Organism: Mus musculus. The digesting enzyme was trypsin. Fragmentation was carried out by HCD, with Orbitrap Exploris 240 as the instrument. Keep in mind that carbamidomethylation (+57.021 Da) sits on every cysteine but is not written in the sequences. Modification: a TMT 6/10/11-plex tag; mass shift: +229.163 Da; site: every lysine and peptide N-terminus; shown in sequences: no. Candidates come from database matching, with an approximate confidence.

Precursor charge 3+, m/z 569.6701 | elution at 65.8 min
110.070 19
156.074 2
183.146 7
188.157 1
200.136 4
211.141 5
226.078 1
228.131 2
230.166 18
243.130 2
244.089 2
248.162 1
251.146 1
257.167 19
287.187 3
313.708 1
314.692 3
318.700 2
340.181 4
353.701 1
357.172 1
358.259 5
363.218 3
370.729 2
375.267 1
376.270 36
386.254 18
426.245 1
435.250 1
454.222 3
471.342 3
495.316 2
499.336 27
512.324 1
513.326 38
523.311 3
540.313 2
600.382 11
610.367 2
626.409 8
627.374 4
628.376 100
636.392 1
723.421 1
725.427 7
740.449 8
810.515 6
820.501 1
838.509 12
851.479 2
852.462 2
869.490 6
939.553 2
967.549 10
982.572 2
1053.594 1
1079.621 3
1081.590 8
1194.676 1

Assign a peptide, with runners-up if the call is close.
GVLEPLENLHK
Probability correct: 0.99

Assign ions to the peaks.
mz,ion
110.070,immonium H
183.146,int. PL-CO
200.136,int. NL-CO
211.141,int. PL
226.078,int. EN-H2O
228.131,int. NL
230.166,intact tag
243.130,int. LE
244.089,int. EN
251.146,int. LH
257.167,y(2)++
287.187,b(1)
313.708,y(3)++
340.181,int. LEP
357.172,int. LEN
358.259,a(2)
370.729,y(4)++
376.270,y(1)
386.254,b(2)
426.245,y(5)-H2O++
435.250,y(5)++
454.222,int. PLEN
471.342,a(3)
495.316,y(2)-H2O
499.336,b(3)
513.326,y(2)
540.313,y(7)++
600.382,a(4)
610.367,b(4)-H2O
626.409,y(3)
628.376,b(4)
723.421,y(4)-NH3
725.427,b(5)
740.449,y(4)
810.515,a(6)
820.501,b(6)-H2O
838.509,b(6)
851.479,y(5)-H2O
852.462,y(5)-NH3
869.490,y(5)
939.553,a(7)
967.549,b(7)
982.572,y(6)
1053.594,a(8)
1079.621,y(7)
1081.590,b(8)
1194.676,b(9)

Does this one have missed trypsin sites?
None.

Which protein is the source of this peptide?
Protein TANC2 (Tanc2, A2A690), residues 518 to 528.